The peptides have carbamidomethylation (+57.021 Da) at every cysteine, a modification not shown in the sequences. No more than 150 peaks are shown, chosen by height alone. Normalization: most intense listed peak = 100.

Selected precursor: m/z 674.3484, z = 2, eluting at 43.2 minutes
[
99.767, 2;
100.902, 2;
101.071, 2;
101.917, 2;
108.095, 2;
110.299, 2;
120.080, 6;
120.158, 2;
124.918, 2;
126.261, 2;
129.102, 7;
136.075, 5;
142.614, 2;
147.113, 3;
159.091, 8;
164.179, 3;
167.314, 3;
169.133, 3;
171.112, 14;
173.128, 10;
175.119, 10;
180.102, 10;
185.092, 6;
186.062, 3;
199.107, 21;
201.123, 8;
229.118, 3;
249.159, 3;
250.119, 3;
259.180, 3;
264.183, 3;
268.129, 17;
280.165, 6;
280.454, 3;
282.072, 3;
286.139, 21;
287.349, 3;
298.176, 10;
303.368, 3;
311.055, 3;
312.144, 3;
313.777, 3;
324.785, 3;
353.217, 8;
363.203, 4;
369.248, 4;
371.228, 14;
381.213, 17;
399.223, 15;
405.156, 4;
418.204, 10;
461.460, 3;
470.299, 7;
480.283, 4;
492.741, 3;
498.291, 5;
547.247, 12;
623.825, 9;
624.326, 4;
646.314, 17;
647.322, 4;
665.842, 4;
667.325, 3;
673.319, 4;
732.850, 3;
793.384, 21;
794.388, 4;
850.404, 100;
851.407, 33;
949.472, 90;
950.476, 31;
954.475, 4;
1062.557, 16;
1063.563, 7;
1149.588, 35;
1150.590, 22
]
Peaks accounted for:
- 175.12: y1 +R
- 418.20: y4 +GGE
- 547.25: y5 +E
- 646.31: y6 +V
- 793.38: y7 +F
- 850.40: y8 +G
- 949.47: y9 +V
- 1062.56: y10 +I
- 1149.59: y11 +S
- 623.83: y12 2+ +P
- 199.11: b2 +TP
- 286.14: b3 +S
- 399.22: b4 +I
- 498.29: b5 +V
- 268.13: b3-H2O
- 381.21: b4-H2O
- 480.28: b5-H2O
- 171.11: a2
- 371.23: a4
- 470.30: a5
- 173.13: int. SI-CO
- 185.09: int. PS
- 201.12: int. SI
- 229.12: int. VE
- 280.17: int. PSI-H2O
- 298.18: int. PSI
- 120.08: immonium F
- 624.33: y12 2+ isotope
- 647.32: y6 isotope
- 794.39: y7 isotope
- 851.41: y8 isotope
- 950.48: y9 isotope
- 1063.56: y10 isotope
- 1150.59: y11 isotope
Match: TPSIVGFVEGGER [0.99]
Modifications: none
Molecular formula: C59H94N16O20
Calculated mass: 1346.6830 Da
Bonds covered: 10 of 12
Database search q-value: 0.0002
Protein: Chaperone protein DnaK (dnaK, A0A2G8I9B2)
Location: 36-48
Peptide ends: one end was not made by the enzyme

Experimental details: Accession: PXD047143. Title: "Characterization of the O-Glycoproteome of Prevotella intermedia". Source species: Prevotella intermedia ATCC 25611 = DSM 20706. Conditions of this sample: strain: ATCC 25611. The protein sample was treated with trypsin for digestion. Instrument of acquisition: Orbitrap Fusion Lumos.